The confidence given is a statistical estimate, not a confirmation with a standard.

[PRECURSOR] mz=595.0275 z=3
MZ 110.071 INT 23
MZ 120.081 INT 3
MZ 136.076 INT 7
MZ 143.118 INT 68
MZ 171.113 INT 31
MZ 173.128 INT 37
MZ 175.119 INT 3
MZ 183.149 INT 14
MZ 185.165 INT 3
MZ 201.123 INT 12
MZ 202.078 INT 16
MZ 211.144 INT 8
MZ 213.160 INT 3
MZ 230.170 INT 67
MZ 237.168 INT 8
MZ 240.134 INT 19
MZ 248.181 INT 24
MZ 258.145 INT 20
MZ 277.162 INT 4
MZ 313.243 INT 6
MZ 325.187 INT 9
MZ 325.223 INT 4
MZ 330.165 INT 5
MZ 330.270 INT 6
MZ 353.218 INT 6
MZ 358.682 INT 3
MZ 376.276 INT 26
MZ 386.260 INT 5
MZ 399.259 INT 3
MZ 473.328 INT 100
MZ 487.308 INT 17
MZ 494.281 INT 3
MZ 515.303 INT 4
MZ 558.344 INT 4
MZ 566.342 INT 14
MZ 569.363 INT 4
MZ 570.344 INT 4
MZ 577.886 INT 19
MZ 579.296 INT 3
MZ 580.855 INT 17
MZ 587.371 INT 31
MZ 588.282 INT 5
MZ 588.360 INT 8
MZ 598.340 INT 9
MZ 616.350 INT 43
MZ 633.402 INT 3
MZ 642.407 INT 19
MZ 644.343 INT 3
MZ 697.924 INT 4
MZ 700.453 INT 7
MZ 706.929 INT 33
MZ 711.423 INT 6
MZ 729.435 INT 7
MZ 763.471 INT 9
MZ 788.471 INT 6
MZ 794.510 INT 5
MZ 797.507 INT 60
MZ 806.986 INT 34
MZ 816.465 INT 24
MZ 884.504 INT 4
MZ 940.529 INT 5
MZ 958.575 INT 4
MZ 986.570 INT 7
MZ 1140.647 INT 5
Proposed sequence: AVSIEEK(+229.16)PLNPK(+229.16) (very strong, 99%)
Calculated monoisotopic mass: 1782.0657 Da
Precursor mass error: -2.8 ppm
Intensity explained: 77%
Bonds covered: 10 of 11
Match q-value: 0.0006
Protein match: Glucose-1-phosphate thymidylyltransferase (rfbA, A0A411DR41)
Residues: 153-164
Measured neutral mass: 1782.061 Da
Order not shown by the fragments: A1-V2
Peak assignments: a2 at 143.118, b2 at 171.113, internal-SI-CO at 173.128, internal-PL-CO at 183.149, internal-SI at 201.123, internal-PL at 211.144, whole tag at 230.170, y2^2 at 237.168, b3-H2O at 240.134, b3 at 258.145, internal-PLN at 325.187, internal-SIE at 330.165, b4-H2O at 353.218, y1 at 376.276, y5^2 at 399.259, y2 at 473.328, internal-EK(+229.16) at 487.308, y3-H2O at 569.363, y3-NH3 at 570.344, y6^2 at 577.886, y3 at 587.371, internal-EEK(+229.16)-H2O at 598.340, internal-EEK(+229.16) at 616.350, y7-H2O^2 at 633.402, y7^2 at 642.407, y8-H2O^2 at 697.924, y4 at 700.453, y8^2 at 706.929, internal-IEEK(+229.16) at 729.435, y9^2 at 763.471, y5 at 797.507, y10^2 at 806.986, a7 at 958.575, b7 at 986.570

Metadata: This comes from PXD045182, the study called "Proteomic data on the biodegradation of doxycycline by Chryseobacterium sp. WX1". Sample source (organism): Chryseobacterium sp. P567. Sample conditions: strain: WX1; material: cells; time: 24 h; medium: doxycycline degradation medium. Digest: trypsin. Acquired on Orbitrap Exploris 480 with HCD.